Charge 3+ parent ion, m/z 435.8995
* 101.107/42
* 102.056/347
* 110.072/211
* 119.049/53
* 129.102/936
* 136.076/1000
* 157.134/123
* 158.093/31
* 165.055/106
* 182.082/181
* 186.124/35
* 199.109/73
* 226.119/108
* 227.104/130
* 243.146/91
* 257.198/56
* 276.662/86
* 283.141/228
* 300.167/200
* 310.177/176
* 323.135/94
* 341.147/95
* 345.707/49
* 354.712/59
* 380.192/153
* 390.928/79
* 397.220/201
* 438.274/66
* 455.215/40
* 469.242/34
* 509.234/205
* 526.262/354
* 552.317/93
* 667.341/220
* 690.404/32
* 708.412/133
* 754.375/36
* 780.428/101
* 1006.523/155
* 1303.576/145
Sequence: KGNPEIDNKKY
P(correct): 99%
PTMs: none
Elemental formula: C57H92N16O19
Error: +3.2 ppm
Bonds covered: 9 of 10
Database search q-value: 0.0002
Protein: Ribonuclease H2 subunit B (RNASEH2B, Q5TBB1)
Species: Homo sapiens
Measured neutral mass: 1304.677 Da
Peaks accounted for: 182.082: y1, 310.177: y2, 438.274: y3, 552.317: y4, 276.662: y4^2, 667.341: y5, 780.428: y6, 1006.523: y8, 186.124: b2, 300.167: b3, 397.220: b4, 526.262: b5, 754.375: b7, 283.141: b3-NH3, 380.192: b4-NH3, 509.234: b5-NH3, 101.107: a1, 199.109: int. PE-CO, 227.104: int. PE, 243.146: int. NK, 257.198: int. KK, 323.135: int. NPE-H2O, 341.147: int. NPE, 455.215: int. PEID, 102.056: imm. E, 136.076: imm. Y

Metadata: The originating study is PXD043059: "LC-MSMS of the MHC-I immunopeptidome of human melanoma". Source organism: Homo sapiens. Experimental condition: extract: MHC class I immunoprecipitated peptides. Digestion protocol: none (no protease). Spectra were acquired on orbitrap.